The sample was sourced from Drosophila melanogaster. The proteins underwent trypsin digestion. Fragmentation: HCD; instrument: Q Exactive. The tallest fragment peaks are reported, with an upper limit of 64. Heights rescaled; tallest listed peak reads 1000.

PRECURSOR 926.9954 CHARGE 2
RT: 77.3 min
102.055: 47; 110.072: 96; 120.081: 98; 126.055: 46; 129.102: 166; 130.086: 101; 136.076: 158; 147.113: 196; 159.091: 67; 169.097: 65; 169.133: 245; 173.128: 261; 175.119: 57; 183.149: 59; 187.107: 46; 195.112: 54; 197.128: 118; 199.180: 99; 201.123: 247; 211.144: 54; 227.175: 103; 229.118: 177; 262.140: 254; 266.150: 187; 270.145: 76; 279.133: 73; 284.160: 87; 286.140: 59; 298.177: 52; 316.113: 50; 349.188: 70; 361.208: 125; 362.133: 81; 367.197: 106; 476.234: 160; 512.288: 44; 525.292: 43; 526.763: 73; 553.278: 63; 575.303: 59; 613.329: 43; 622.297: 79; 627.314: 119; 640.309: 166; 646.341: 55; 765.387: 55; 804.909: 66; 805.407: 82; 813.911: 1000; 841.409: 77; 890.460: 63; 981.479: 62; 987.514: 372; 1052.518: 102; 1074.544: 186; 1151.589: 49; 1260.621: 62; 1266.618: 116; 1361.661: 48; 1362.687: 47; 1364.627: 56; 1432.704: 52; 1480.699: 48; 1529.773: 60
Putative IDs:
  ILPPATWSPPFAVDVDK (confidence 99%)
Mods: none
Molecular formula: C89H133N19O24
Calculated monoisotopic mass: 1851.9771 Da
Mass error: -0.5 ppm
Backbone bonds with an ion: 14 of 16
Source protein: Lysine-specific demethylase 5 (Kdm5, Q9VMJ7)
Observed mass: 1851.976 Da
Explained peaks: 120.081 = imm(F) | 129.102 = y1-18 | 130.086 = y1-17 | 147.113 = y1 | 159.091 = imm(W) | 169.097 = int. PA | 183.149 = int. LP-28 | 195.112 = int. PP | 199.180 = a2 | 211.144 = int. LP | 227.175 = b2 | 262.140 = y2 | 266.150 = int. PPA | 270.145 = int. PAT | 286.140 = int. AVD | 361.208 = y3 | 367.197 = int. PPAT | 476.234 = y4 | 512.288 = int. PPFAV | 553.278 = int. PPATW | 575.303 = y5 | 622.297 = y11-17^2+ | 627.314 = int. PPFAVD | 640.309 = int. PPATWS | 646.341 = y6 | 765.387 = y14^2+ | 804.909 = y15-18^2+ | 805.407 = y15-18^2+ isotope | 813.911 = y15^2+ | 890.460 = y8 | 987.514 = y9 | 1074.544 = y10 | 1260.621 = y11 | 1361.661 = y12 | 1432.704 = y13 | 1529.773 = y14